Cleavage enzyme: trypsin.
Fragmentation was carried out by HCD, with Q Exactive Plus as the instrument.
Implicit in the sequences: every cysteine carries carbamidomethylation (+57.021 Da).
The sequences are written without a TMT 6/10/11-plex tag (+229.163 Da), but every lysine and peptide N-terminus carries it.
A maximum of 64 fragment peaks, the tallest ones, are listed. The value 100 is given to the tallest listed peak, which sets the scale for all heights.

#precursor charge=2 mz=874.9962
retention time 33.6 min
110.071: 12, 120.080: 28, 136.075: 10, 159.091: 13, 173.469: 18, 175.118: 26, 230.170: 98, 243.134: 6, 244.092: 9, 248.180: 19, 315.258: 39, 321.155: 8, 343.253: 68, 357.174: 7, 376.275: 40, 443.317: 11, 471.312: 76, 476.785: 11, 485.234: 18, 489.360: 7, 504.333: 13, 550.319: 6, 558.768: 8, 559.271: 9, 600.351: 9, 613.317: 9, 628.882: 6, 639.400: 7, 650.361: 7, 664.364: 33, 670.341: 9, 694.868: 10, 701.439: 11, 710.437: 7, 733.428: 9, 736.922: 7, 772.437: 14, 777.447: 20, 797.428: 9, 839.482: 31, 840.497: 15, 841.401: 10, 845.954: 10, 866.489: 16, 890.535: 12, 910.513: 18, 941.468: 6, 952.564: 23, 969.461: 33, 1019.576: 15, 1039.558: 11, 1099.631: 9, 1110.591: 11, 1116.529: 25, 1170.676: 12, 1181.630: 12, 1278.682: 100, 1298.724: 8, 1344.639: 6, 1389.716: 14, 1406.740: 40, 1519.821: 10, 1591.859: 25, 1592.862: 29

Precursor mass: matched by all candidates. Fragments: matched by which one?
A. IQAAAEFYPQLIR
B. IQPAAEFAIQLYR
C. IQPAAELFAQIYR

IQPAAELFAQIYR, listed as C.

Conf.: confident
Identified fragments:
120.080: imm(F)
136.075: imm(Y)
175.118: y1
230.170: tag ion
243.134: int(EL)
315.258: a1
321.155: y2-NH3
343.253: b1
443.317: a2
471.312: b2
639.400: b4
650.361: y5
694.868: y12-H2O++
710.437: b5
797.428: y6
839.482: b6
866.489: p-NH3++
910.513: y7
952.564: b7
1039.558: y8
1099.631: b8
1110.591: y9
1170.676: b9
1181.630: y10
1278.682: y11
1298.724: b10
1389.716: y12-NH3
1406.740: y12